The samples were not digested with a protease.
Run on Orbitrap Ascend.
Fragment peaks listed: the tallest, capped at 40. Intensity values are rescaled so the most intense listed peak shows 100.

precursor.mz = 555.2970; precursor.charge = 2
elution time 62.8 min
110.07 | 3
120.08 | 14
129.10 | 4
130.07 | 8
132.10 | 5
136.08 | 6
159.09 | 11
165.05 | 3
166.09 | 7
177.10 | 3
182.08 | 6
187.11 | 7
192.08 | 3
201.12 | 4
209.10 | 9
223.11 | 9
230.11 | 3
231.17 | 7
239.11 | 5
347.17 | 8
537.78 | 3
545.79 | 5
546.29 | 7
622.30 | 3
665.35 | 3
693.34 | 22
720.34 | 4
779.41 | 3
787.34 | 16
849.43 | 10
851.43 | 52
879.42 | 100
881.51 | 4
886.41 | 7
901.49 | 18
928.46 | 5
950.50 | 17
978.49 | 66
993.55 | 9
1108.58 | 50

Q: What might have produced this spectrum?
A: {"AHERQAWVI": "99%"}

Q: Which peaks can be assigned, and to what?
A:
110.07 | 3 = Imm-H
120.08 | 14 = none
129.10 | 4 = none
130.07 | 8 = none
132.10 | 5 = y1
136.08 | 6 = none
159.09 | 11 = Imm-W
165.05 | 3 = none
166.09 | 7 = none
177.10 | 3 = none
182.08 | 6 = none
187.11 | 7 = none
192.08 | 3 = none
201.12 | 4 = none
209.10 | 9 = b2
223.11 | 9 = none
230.11 | 3 = none
231.17 | 7 = y2
239.11 | 5 = b4-NH3++
347.17 | 8 = b6++
537.78 | 3 = none
545.79 | 5 = none
546.29 | 7 = precursor-H2O++
622.30 | 3 = b5
665.35 | 3 = a6
693.34 | 22 = b6
720.34 | 4 = none
779.41 | 3 = none
787.34 | 16 = none
849.43 | 10 = none
851.43 | 52 = a7
879.42 | 100 = b7
881.51 | 4 = none
886.41 | 7 = none
901.49 | 18 = y7
928.46 | 5 = none
950.50 | 17 = a8
978.49 | 66 = b8
993.55 | 9 = none
1108.58 | 50 = none

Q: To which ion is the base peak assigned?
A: For m/z 879.42, the assignment is b7: the first 7 residues (AHERQAW), charge 1+.

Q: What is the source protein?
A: tRNA (34-2'-O)-methyltransferase regulator WDR6 (WDR6, Q9NNW5), residues 306 to 314.

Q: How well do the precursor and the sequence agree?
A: Against the calculated m/z of 555.2962, the error is +1.5 ppm.

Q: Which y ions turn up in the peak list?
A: y1, y2 and y7.